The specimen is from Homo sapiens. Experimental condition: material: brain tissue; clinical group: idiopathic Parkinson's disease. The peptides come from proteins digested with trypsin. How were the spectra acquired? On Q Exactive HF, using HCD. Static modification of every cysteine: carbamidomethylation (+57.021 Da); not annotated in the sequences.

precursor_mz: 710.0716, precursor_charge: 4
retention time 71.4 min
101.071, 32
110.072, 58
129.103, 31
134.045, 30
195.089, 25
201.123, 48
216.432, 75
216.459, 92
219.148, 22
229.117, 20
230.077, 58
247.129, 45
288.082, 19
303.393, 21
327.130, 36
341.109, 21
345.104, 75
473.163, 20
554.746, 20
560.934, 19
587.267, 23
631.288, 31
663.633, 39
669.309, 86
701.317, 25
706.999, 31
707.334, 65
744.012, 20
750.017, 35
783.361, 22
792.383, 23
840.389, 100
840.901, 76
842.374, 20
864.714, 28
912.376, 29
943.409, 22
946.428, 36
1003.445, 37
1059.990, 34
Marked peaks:
ion	m/z
b15(2+)	840.389
b12(2+)	669.309
int. GGDD	345.104
b19(3+) M+1	707.334
int. GGD	230.077
H immonium	110.072
y2	247.129
b18(2+)	1003.445
prec(3+)	946.428
int. NPD	327.130
b19(2+)	1059.990
Q immonium	101.071
b19(3+)	706.999
b17(3+)	631.288
y1	134.045
b2	195.089
b14(2+)	783.361
y2-H2O	229.117
b10(2+)	554.746
b8	842.374
int. GDD	288.082
Top candidate: HGGYKPSDEHKTDLNPDNLQGGDDLD (prob. 90%)
Mods: none
Formula: C118H177N35O47
Precursor error: +1.3 ppm
Bond coverage: 11 of 25
Protein match: Creatine kinase B-type (CKB, P12277)
Location: 97-122
Taxon: Homo sapiens
Precursor neutral mass: 2836.257 Da
Peptide ends: one end was not made by the enzyme